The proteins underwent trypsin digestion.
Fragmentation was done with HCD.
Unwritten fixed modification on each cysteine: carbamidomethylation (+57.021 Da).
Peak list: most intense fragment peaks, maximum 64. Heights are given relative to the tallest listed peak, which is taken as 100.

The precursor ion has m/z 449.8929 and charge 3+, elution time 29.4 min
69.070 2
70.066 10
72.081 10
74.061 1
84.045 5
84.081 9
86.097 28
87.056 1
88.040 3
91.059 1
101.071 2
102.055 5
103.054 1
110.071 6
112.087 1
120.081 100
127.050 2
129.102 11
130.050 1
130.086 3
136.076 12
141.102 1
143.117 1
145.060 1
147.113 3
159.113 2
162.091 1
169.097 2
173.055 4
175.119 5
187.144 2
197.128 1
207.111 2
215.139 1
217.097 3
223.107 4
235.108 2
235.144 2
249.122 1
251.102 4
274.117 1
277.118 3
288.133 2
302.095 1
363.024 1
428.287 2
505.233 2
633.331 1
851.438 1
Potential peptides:
#1 FSYVAFKTNDR (95%)
Mods: none
Molecular formula: C62H90N16O18
Calculated monoisotopic mass: 1346.6619 Da
Error: -3.7 ppm
Matched intensity: 59%
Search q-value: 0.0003
Measured neutral mass: 1346.657 Da
Order taken from the database: F1-S2, Y3-V4, A5-F6, T8-D10
Peaks accounted for: 72.081 imm V; 74.061 imm T; 84.081 imm K-NH3; 87.056 imm N; 88.040 imm D; 112.087 imm R-NH3; 120.081 imm F; 136.076 imm Y; 175.119 y1; 207.111 a2; 217.097 b2-H2O; 223.107 internal SY-CO; 235.108 b2; 251.102 internal SY; 505.233 y4; 633.331 y5; 851.438 y7